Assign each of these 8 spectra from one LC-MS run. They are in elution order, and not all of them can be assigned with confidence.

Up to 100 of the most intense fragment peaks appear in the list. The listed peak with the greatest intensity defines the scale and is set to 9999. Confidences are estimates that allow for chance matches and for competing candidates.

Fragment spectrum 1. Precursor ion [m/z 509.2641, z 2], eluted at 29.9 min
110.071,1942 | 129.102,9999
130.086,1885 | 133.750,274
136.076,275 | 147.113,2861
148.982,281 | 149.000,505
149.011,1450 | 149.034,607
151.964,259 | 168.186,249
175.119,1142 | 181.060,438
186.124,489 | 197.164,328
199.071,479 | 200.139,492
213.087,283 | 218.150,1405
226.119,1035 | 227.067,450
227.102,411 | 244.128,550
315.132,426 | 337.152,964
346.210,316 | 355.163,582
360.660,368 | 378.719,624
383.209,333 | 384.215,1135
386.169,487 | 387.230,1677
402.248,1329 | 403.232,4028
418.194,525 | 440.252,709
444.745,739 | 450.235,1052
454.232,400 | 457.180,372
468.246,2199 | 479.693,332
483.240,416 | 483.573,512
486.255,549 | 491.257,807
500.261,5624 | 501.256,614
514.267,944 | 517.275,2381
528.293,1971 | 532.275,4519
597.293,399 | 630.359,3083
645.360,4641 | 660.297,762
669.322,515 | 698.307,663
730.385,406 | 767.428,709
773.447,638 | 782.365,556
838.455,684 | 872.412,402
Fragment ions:
* 147.113 = y1 +K
* 218.150 = y2 +A
* 346.210 = y4 +GA
* 403.232 = y5 +G
* 532.275 = y6 +E
* 645.360 = y7 +L
* 773.447 = y8 +K
* 387.230 = y8(2+)
* 444.745 = y9(2+) +D
* 486.255 = b4
* 129.102 = y1-18
* 130.086 = y1-17
* 200.139 = y2-18
* 514.267 = y6-18
* 378.719 = y8-17(2+)
* 227.067 = b2-18
* 355.163 = b3-18
* 468.246 = b4-18
* 597.293 = b5-18
* 782.365 = b8-18
* 500.261 = prec-18(2+)
* 244.128 = int DK
* 315.132 = int EGGA
Leading candidate: EDKLEGGAAK
Est. probability: 0.99
Not ruled out: nothing close
Precursor mass error: -0.2 ppm | Share of listed intensity explained: 59% | Precursor neutral mass: 1016.514 Da | Order taken from the database: G7-A8

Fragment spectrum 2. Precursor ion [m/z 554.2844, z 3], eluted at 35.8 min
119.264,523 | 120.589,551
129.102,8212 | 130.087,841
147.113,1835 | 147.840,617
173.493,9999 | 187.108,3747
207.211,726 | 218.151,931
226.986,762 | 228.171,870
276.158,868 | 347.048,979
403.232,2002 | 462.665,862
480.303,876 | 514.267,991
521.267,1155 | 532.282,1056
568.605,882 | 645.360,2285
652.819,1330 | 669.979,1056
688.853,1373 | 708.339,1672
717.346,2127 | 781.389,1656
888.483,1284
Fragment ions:
* 147.113 = y1 +K
* 218.151 = y2 +A
* 403.232 = y5 +GGA
* 532.282 = y6 +E
* 645.360 = y7 +L
* 652.819 = y12(2+)
* 717.346 = y13(2+) +E
* 781.389 = y14(2+) +K
* 521.267 = y14(3+)
* 228.171 = b2 +VK
* 129.102 = y1-18
* 130.087 = y1-17
* 514.267 = y6-18
* 708.339 = y13-18(2+)
Leading candidate: VKETQEDK[Carboxymethyl]LEGGAAK
Est. probability: 0.45
Not ruled out: nothing close
Precursor neutral mass: 1659.831 Da

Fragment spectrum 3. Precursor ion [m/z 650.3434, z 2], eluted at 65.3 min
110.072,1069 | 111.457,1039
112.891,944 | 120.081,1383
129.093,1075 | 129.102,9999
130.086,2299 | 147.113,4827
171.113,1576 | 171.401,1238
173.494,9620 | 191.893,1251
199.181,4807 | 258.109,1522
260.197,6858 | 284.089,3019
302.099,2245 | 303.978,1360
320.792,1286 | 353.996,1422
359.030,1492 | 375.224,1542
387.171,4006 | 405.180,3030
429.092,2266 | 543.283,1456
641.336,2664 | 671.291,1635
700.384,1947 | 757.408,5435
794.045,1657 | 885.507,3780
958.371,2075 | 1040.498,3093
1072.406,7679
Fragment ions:
* 147.113 = y1 +K
* 260.197 = y2 +I
* 375.224 = y3 +D
* 700.384 = y6 +PEV
* 757.408 = y7 +G
* 885.507 = y8 +K
* 302.099 = b3 +EGD
* 543.283 = b5 +LK
* 1040.498 = b10
* 129.102 = y1-18
* 130.086 = y1-17
* 284.089 = b3-18
* 405.180 = b8-17(2+)
* 641.336 = prec-18(2+)
Leading candidate: EGDLKGPEVDIK
Est. probability: 0.50
Not ruled out: EGDLKGPEVDLK (confidence 0.50)
Precursor neutral mass: 1298.672 Da

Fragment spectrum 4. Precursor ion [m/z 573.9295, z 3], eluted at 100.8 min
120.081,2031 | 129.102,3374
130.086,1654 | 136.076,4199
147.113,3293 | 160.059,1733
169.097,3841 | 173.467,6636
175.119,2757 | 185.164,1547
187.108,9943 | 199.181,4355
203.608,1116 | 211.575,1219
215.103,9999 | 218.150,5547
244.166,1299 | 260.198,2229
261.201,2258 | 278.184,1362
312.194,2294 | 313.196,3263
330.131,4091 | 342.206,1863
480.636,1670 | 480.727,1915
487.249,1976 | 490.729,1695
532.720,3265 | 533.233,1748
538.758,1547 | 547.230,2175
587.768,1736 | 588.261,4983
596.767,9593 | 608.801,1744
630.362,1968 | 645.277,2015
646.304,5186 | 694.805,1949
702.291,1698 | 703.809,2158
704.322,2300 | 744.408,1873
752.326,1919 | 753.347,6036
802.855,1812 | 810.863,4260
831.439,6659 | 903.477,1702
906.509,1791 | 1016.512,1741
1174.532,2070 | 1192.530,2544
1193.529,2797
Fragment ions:
* 147.113 = y1 +K
* 218.150 = y2 +A
* 487.249 = y5 +GPD
* 490.729 = y9(2+)
* 1192.530 = y11 +PD
* 596.767 = y11(2+)
* 646.304 = y12(2+) +V
* 703.809 = y13(2+) +D
* 753.347 = y14(2+) +V
* 810.863 = y15(2+) +D
* 215.103 = b2 +VD
* 129.102 = y1-18
* 130.086 = y1-17
* 1174.532 = y11-18
* 587.768 = y11-18(2+)
* 588.261 = y11-17(2+)
* 694.805 = y13-18(2+)
* 187.108 = a2
* 330.131 = int DVD
* 1193.529 = y11 13C
Leading candidate: VDVDVPDVNIEGPDAK plus a calcium ion in place of two protons (+37.947 Da), site not determined
Est. probability: 0.90
Not ruled out: nothing close
Precursor neutral mass: 1718.767 Da

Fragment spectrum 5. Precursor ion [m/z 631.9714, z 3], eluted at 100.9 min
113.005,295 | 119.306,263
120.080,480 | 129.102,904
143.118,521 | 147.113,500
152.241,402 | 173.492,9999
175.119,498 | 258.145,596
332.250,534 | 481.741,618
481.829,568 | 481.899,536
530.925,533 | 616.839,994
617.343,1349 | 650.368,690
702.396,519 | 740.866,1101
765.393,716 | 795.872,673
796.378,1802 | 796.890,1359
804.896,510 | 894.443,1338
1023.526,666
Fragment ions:
* 175.119 = y1 +R
* 650.368 = y5
* 765.393 = y6 +D
* 894.443 = y7 +E
* 616.839 = y10(2+) +PIK
* 740.866 = y12(2+) +SC[Carboxymethyl]
* 804.896 = y13(2+) +Q
* 796.378 = b14(2+)
* 258.145 = a3
* 120.080 = imm F
* 617.343 = y10(2+) 13C
Leading candidate: N[Deamidated]GLQSC[Carboxymethyl]PIKEDSFLQR
Est. probability: 0.90
Not ruled out: nothing close
Precursor mass error: -0.8 ppm | Share of listed intensity explained: 35% | Precursor neutral mass: 1892.892 Da | Order taken from the database: N1-L3, S5-C6, P7-K9, S12-L14

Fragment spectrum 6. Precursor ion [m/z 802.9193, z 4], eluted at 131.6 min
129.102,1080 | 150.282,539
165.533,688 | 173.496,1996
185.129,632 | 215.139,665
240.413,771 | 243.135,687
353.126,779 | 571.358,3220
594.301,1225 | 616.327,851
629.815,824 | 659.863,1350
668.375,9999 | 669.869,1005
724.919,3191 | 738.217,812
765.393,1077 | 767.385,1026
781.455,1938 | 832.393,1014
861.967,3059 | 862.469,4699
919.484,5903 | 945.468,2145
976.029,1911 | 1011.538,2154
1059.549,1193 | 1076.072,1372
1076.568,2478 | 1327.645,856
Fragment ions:
* 571.358 = y4
* 668.375 = y11(2+)
* 724.919 = y12(2+) +L
* 781.455 = y13(2+) +I
* 861.967 = y14(2+) +C[Carboxymethyl]
* 919.484 = y15(2+) +D
* 976.029 = y16(2+) +L
* 1011.538 = y17(2+) +A
* 1076.072 = y18(2+) +E
* 832.393 = b9
* 945.468 = b10 +L
* 594.301 = b12(2+) +LE
* 629.815 = b13(2+) +A
* 659.863 = y11-17(2+)
* 185.129 = int AL
* 215.139 = int TL
* 243.135 = int LE
* 862.469 = y14(2+) 13C
* 1076.568 = y18(2+) 13C
Leading candidate: KDGNASGTTLLEALDC[Carboxymethyl]ILPPTRPTDK[Carboxymethyl]PLR
Est. probability: 0.35
Not ruled out: nothing close
Precursor neutral mass: 3207.648 Da

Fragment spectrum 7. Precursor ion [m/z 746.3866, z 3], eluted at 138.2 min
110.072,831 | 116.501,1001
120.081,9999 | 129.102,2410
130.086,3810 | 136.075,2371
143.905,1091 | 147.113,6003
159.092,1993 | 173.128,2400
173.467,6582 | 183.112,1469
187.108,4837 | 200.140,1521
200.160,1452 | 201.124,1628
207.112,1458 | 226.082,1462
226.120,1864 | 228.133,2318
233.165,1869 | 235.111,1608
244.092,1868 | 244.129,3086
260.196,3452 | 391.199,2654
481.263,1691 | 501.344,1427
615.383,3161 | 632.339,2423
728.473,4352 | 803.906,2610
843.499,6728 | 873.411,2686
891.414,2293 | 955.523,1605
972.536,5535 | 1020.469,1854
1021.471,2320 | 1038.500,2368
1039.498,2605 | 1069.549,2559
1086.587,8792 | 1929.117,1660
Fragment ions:
* 147.113 = y1 +K
* 260.196 = y2 +I
* 501.344 = y4 +QL
* 615.383 = y5 +N
* 728.473 = y6 +L
* 843.499 = y7 +D
* 972.536 = y8 +E
* 1086.587 = y9 +N
* 244.129 = b2 +GK[Carboxymethyl]
* 391.199 = b3 +F
* 632.339 = b5 +LQ
* 891.414 = b8 +GDS
* 1038.500 = b9 +F
* 129.102 = y1-18
* 130.086 = y1-17
* 955.523 = y8-17
* 1069.549 = y9-17
* 226.120 = b2-18
* 873.411 = b8-18
* 1020.469 = b9-18
* 1021.471 = b9-17
* 200.140 = int LN-28
* 226.082 = int NE-18
* 228.133 = int LN
* 244.092 = int NE
* 120.081 = imm F
* 1039.498 = b9 13C
Leading candidate: GK[Carboxymethyl]FLQGDSFLNEDLNQLIK
Est. probability: 0.75
Not ruled out: nothing close
Precursor neutral mass: 2236.138 Da

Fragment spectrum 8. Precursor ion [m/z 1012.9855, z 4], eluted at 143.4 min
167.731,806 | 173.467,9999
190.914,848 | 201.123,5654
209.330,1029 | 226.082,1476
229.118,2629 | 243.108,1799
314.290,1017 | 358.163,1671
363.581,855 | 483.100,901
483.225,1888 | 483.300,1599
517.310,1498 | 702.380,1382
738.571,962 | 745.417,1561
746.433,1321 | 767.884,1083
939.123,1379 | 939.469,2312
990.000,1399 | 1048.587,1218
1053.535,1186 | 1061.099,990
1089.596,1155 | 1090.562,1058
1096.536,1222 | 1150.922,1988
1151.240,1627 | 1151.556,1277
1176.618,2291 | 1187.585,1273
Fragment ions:
* 517.310 = y4
* 745.417 = y6 +EV
* 1089.596 = y9 +SAK[Carboxymethyl]
* 1176.618 = y10 +S
* 702.380 = y12(2+) +VQ
* 990.000 = y18(2+)
* 939.123 = y25(3+)
* 229.118 = b2 +DI
* 358.163 = b3 +E
* 201.123 = a2
Leading candidate: DIENQYETQITQIEHEVSSSGQEVQSSAK[Carboxymethyl]EVTQLR
Est. probability: 0.40
Not ruled out: nothing close
Precursor neutral mass: 4047.913 Da

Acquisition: Species of origin: Homo sapiens. The protein sample was treated with trypsin for digestion. Analysis was carried out on Orbitrap Fusion.